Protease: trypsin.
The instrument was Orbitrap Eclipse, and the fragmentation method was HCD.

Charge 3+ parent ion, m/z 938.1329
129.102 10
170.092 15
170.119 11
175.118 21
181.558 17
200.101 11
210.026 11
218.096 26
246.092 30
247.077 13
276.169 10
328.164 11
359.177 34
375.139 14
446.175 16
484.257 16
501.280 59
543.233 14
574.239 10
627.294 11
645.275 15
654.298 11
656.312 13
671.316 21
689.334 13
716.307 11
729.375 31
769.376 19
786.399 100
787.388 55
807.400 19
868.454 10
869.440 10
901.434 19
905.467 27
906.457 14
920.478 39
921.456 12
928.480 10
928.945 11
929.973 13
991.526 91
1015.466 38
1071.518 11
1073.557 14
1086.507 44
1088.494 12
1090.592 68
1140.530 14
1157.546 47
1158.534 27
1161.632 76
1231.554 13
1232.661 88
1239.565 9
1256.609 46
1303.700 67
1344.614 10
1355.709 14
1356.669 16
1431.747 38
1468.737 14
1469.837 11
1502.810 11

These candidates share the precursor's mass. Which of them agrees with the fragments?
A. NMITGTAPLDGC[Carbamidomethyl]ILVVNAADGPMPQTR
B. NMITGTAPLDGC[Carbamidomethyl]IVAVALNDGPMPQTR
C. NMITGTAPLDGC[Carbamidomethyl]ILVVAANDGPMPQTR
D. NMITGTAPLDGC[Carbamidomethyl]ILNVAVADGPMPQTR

C; NMITGTAPLDGC[Carbamidomethyl]ILVVAANDGPMPQTR.

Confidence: 99%
Annotation: y1 at 175.118; a2 at 218.096; b2 at 246.092; y2 at 276.169; b3 at 359.177; y4-NH3 at 484.257; y4 at 501.280; internal-PLDGC[Carbamidomethyl]I at 656.312; b7-H2O at 671.316; b7 at 689.334; y6 at 729.375; y7-NH3 at 769.376; y7 at 786.399; y8 at 901.434; y9 at 1015.466; b11 at 1071.518; y10 at 1086.507; y11-NH3 at 1140.530; y11 at 1157.546; b12 at 1231.554; y12-NH3 at 1239.565; y12 at 1256.609; b13 at 1344.614; y14 at 1468.737
Looks chimeric with: DMAGAQAAAVALNEEFLR (2+), giving b2 at 247.077; b5 at 446.175; b8 at 716.307; y6 at 807.400; y8 at 991.526; y9 at 1090.592; y10 at 1161.632; y11 at 1232.661; y12 at 1303.700; y14 at 1502.810